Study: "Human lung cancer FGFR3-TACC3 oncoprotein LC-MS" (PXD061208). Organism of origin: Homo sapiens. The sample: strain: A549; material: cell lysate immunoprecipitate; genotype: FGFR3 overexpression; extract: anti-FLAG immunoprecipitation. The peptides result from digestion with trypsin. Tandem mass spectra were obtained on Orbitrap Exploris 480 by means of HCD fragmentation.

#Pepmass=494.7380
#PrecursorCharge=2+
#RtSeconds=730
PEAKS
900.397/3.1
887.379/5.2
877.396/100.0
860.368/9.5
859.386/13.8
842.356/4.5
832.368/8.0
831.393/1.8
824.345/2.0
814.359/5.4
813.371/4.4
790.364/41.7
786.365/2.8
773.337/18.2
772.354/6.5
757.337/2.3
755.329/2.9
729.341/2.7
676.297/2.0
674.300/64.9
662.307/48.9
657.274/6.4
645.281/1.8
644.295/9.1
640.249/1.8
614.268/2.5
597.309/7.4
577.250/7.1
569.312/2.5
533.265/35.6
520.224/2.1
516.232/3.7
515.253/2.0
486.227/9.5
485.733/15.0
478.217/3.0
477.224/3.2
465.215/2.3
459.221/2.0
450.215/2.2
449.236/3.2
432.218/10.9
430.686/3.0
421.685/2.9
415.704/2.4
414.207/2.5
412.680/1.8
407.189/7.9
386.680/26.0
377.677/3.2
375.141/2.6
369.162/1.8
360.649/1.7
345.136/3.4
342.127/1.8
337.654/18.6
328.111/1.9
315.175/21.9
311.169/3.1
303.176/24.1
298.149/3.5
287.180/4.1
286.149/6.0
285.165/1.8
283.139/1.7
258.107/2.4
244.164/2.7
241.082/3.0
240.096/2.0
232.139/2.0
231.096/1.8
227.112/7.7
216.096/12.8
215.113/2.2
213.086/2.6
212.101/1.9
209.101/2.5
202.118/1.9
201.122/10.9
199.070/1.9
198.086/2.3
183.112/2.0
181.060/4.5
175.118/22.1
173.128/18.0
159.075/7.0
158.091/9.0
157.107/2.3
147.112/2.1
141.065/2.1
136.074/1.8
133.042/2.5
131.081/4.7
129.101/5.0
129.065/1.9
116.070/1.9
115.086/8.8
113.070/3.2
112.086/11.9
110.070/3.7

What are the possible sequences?
#1 ASRPGQC(cam)GR, probability 99%

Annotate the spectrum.
y1 (175.118), y2 (232.139), y4 (520.224), y5 (577.250), y6 (674.300), y6^2 (337.654), y7^2 (415.704), y8^2 (459.221), b2 (159.075), b3 (315.175), b6 (597.309), b7 (757.337), b8 (814.359), y1-18 (157.107), y1-17 (158.091), y2-17 (215.113), y3-17 (375.141), y6-17 (657.274), y7-17 (813.371), y7-17^2 (407.189), y8-17 (900.397), y8-18^2 (450.215), b2-18 (141.065), b3-17 (298.149), a2 (131.081), a3 (287.180), a6 (569.312), a7 (729.341), a8 (786.365), p-18^2 (485.733), p-17^2 (486.227), int(PGQ) (283.139), R-17 immonium (112.086), C(cam) immonium (133.042)